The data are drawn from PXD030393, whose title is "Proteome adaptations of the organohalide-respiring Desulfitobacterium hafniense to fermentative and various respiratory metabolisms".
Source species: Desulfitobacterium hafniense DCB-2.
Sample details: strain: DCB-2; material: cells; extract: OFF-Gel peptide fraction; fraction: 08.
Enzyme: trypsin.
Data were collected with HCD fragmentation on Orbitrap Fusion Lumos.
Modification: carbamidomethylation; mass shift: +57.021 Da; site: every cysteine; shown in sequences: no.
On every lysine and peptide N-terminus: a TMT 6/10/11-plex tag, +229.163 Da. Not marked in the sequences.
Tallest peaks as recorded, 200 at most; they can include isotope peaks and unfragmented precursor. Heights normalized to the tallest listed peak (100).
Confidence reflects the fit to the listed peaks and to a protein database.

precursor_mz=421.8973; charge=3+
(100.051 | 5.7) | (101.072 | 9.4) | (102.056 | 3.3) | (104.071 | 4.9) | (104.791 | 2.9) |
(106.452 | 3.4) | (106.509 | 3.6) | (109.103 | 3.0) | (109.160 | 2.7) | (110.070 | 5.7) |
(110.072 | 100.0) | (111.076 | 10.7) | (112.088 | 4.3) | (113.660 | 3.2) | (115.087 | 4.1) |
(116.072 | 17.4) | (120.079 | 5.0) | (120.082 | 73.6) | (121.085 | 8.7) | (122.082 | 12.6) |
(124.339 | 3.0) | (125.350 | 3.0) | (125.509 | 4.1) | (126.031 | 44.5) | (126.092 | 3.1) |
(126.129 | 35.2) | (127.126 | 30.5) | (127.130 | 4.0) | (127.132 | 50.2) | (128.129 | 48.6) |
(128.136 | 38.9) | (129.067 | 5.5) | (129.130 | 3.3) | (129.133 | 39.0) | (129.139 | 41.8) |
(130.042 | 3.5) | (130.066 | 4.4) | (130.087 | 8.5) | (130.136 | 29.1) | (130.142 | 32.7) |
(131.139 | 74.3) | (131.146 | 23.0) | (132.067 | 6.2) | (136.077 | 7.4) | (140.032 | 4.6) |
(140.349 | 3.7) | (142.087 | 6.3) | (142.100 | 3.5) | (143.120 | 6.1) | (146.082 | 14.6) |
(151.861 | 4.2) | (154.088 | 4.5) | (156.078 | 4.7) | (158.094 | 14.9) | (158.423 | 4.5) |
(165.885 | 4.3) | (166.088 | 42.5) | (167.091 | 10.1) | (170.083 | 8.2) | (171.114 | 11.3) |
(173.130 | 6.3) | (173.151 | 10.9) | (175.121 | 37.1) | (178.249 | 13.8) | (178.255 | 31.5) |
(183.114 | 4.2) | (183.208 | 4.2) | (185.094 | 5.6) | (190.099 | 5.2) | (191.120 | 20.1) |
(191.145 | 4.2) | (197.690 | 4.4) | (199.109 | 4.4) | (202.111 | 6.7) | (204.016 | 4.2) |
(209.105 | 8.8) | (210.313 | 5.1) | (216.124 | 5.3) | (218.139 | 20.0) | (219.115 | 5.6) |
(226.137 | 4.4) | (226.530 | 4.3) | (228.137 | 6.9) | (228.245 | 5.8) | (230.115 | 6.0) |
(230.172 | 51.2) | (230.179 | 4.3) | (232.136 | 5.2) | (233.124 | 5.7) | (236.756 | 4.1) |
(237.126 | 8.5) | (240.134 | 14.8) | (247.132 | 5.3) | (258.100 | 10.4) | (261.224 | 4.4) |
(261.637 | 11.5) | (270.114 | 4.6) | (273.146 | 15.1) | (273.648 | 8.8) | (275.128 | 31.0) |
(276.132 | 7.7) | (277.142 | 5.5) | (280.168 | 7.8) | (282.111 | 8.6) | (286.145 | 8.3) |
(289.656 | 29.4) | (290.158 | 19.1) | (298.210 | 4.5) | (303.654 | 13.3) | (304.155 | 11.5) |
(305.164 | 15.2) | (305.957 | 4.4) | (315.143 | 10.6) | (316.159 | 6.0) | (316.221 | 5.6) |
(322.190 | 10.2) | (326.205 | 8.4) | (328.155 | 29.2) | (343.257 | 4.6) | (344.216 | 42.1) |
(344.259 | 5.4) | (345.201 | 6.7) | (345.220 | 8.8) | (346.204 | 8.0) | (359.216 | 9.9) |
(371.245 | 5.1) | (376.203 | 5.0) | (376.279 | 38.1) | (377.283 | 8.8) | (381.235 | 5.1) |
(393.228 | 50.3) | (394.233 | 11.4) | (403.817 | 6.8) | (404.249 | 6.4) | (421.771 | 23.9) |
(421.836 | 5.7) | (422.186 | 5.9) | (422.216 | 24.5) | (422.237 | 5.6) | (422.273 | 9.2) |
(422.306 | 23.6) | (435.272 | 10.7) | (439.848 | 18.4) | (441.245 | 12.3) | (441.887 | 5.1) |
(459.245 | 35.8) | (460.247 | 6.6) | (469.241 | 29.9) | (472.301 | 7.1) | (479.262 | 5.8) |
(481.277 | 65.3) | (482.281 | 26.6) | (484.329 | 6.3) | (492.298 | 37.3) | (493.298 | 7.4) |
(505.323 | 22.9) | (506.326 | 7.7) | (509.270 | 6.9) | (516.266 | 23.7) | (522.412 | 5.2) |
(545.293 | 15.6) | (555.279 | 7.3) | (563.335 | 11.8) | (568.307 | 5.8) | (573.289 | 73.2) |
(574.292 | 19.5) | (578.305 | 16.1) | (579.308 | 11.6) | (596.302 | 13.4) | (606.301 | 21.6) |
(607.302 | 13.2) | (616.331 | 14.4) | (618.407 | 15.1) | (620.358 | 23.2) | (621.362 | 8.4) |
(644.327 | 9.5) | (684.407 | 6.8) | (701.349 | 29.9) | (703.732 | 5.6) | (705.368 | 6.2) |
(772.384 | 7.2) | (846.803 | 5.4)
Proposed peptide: GGDGGAGAVAFR (prob. 99%)
Modifications: only the fixed ones
Intensity explained: 44%
Source protein: GTPase Obg (obg, B8FUR9)
Location: 12-23
Neutral mass: 1262.670 Da
Labelled peaks: {"175.121": "y1 +R", "322.190": "y2 +F", "393.228": "y3 +A", "492.298": "y4 +V", "563.335": "y5 +A", "620.358": "y6 +G", "346.204": "y7++ +A", "344.216": "b2 +GG", "459.245": "b3 +D", "516.266": "b4 +G", "573.289": "b5 +G", "644.327": "b6 +A", "701.349": "b7 +G", "772.384": "b8 +A", "158.094": "y1-NH3", "305.164": "y2-NH3", "376.203": "y3-NH3", "326.205": "b2-H2O", "555.279": "b5-H2O", "316.221": "a2", "545.293": "a5", "616.331": "a6", "228.137": "int(GAV)", "112.088": "Imm-R-NH3", "120.082": "Imm-F", "230.172": "cleaved tag", "126.129": "reporter ion", "127.126": "reporter ion", "127.130": "reporter ion", "127.132": "reporter ion", "128.129": "reporter ion", "128.136": "reporter ion", "129.130": "reporter ion", "129.133": "reporter ion", "129.139": "reporter ion", "130.136": "reporter ion", "130.142": "reporter ion", "131.139": "reporter ion", "131.146": "reporter ion", "121.085": "Imm-F M+1", "345.220": "b2 M+1", "394.233": "y3 M+1", "460.247": "b3 M+1", "493.298": "y4 M+1", "574.292": "b5 M+1", "621.362": "y6 M+1"}